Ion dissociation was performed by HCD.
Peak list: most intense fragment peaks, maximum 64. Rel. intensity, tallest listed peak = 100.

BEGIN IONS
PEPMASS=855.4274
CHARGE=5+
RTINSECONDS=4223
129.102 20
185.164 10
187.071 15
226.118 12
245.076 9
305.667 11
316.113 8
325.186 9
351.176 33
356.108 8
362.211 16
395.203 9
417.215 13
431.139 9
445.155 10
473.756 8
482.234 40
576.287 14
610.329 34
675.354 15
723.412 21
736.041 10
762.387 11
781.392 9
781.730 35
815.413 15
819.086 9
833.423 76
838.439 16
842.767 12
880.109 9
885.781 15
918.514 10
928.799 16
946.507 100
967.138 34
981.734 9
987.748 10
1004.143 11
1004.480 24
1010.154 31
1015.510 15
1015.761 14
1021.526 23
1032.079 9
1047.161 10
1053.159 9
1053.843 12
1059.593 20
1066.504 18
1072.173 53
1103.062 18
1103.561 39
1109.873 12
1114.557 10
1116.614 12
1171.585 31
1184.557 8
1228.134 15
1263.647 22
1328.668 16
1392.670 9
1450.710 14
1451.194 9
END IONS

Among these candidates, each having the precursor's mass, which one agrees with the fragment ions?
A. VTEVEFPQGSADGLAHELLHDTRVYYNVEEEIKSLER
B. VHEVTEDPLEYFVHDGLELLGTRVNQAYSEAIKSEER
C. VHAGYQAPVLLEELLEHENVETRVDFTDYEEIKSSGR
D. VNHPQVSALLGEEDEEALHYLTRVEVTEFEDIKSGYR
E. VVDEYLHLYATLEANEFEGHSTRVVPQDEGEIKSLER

D.

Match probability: 0.99
Assignments: 946.507 b9, 833.423 b8, 1072.173 y27^3, 482.234 y4, 1103.561 y18^2 iso1, 610.329 y5, 967.138 y24^3, 351.176 b3, 1171.585 y19^2, 1010.154 y25^3, 1021.526 y17^2, 1263.647 y21^2, 723.412 y6, 1059.593 b10, 1103.062 y18^2, 928.799 y23^3, 838.439 y7, 362.211 y6^2, 1228.134 y20^2, 675.354 b6, 815.413 b8-H2O, 187.071 int(GE), 885.781 y22^3, 576.287 b5, 417.215 b8^2, 226.118 int(PQ), 1109.873 y28^3, 1116.614 b11, 842.767 y21^3, 1053.843 b28^3, 762.387 b7, 305.667 y5^2, 1114.557 y9, 918.514 a9, 445.155 int(DEEA), 431.139 int(GEED), 781.392 y19^3, 1053.159 y26^3, 245.076 int(ED), 819.086 y20^3, 395.203 y3, 325.186 int(PQV), 316.113 int(GEE), 473.756 b9^2